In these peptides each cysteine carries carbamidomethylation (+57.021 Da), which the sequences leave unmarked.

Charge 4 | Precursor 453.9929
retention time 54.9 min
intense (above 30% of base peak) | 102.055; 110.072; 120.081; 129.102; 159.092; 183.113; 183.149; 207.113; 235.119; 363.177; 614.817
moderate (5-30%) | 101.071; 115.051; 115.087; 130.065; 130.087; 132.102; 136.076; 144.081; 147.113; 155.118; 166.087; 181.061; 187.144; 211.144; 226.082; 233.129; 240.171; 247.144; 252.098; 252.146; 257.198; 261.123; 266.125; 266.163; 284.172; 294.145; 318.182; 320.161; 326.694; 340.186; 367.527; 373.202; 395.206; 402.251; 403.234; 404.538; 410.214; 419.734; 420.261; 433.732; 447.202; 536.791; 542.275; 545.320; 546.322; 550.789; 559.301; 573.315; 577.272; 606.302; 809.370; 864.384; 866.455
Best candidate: KKYPYWPHQPIENL
Confidence: highly likely, 90%
Mods: none | Formula: C88H125N21O21 | Theoretical neutral mass: 1811.9359 Da | Cleavages seen: 6 of 13 | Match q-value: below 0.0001 | Organism: Mus musculus | Neutral mass: 1811.942 Da
Annotated peaks: imm(Q) (101.071); imm(E) (102.055); imm(H) (110.072); b(2)++ (129.102); y(1) (132.102); imm(Y) (136.076); imm(W) (159.092); b(2)-NH3 (240.171); b(2) (257.198); int(PIE) (340.186); int(PHQ) (363.177); b(8)+++ (367.527); b(3)-H2O (402.251); b(3)-NH3 (403.234); b(9)+++ (410.214); b(3) (420.261); b(6)++ (433.732); int(PYW) (447.202); b(8)-NH3++ (542.275); b(8)++ (550.789); int(PHQPI) (573.315); b(9)-NH3++ (606.302); b(9)++ (614.817); int(PYWPHQ) (809.370); b(6) (866.455)

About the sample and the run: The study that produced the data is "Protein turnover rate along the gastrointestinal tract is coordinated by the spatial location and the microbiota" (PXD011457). The origin of the sample is Mus musculus. Sample details: fraction: SAX fraction pH 3. Cleaved with trypsin. MS2 fragmentation method: HCD.